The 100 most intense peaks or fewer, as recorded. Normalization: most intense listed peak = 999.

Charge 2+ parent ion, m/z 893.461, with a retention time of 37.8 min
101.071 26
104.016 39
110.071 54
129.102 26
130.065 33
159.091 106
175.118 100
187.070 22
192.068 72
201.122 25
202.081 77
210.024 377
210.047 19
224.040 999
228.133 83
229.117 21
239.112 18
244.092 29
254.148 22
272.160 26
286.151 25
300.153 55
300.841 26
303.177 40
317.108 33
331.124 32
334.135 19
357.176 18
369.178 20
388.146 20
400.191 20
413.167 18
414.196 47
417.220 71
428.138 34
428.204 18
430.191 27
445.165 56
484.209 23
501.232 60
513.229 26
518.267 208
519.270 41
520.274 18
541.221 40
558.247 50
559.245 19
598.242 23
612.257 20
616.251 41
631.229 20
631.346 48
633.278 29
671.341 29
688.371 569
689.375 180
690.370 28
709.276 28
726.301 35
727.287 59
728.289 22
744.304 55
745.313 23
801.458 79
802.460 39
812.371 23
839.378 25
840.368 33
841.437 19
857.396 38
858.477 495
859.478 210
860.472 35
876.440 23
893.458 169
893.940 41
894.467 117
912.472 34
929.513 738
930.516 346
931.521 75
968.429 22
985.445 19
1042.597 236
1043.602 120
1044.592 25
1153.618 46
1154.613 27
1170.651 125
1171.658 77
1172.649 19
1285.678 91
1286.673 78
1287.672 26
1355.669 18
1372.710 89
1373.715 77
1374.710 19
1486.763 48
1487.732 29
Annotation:
| m/z | ion |
|---|---|
| 175.118 | y1 +R |
| 303.177 | y2 +Q |
| 417.220 | y3 +N |
| 518.267 | y4 +T |
| 631.346 | y5 +I |
| 688.371 | y6 +G |
| 801.458 | y7 +I |
| 858.477 | y8 +G |
| 929.513 | y9 +A |
| 1042.597 | y10 +I |
| 1170.651 | y11 +Q |
| 1285.678 | y12 +D |
| 1372.710 | y13 +S |
| 1486.763 | y14 +N |
| 187.070 | b2 +AD |
| 300.153 | b3 +I |
| 414.196 | b4 +N |
| 501.232 | b5 +S |
| 616.251 | b6 +D |
| 744.304 | b7 +Q |
| 857.396 | b8 +I |
| 985.445 | b10 +AG |
| 286.151 | y2-NH3 |
| 400.191 | y3-NH3 |
| 671.341 | y6-NH3 |
| 841.437 | y8-NH3 |
| 912.472 | y9-NH3 |
| 1153.618 | y11-NH3 |
| 1355.669 | y13-NH3 |
| 484.209 | b5-NH3 |
| 598.242 | b6-H2O |
| 726.301 | b7-H2O |
| 727.287 | b7-NH3 |
| 839.378 | b8-H2O |
| 840.368 | b8-NH3 |
| 968.429 | b10-NH3 |
| 272.160 | a3 |
| 893.458 | p^2+ |
| 201.122 | internal DI-CO |
| 202.081 | internal NS |
| 228.133 | internal IN |
| 229.117 | internal DI |
| 244.092 | internal DQ |
| 317.108 | internal NSD |
| 331.124 | internal SDQ |
| 357.176 | internal DQI |
| 430.191 | internal DINS |
| 445.165 | internal NSDQ |
| 101.071 | Imm-Q |
| 519.270 | y4 isotope |
| 520.274 | y4 2nd isotope |
| 689.375 | y6 isotope |
| 728.289 | b7-NH3 isotope |
| 745.313 | b7 isotope |
| 802.460 | y7 isotope |
| 859.478 | y8 isotope |
| 930.516 | y9 isotope |
| 931.521 | y9 2nd isotope |
| 1043.602 | y10 isotope |
| 1154.613 | y11-NH3 isotope |
| 1171.658 | y11 isotope |
| 1286.673 | y12 isotope |
| 1287.672 | y12 2nd isotope |
| 1373.715 | y13 isotope |
| 1374.710 | y13 2nd isotope |
Top hit: ADINSDQIAGIGITNQR (secure)
Modifications: none
Formula: C73H124N24O28
Precursor neutral mass: 1784.907 Da
Order not shown by the fragments: A1-D2

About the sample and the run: Digestion protease: trypsin. Instrument = Q Exactive HF.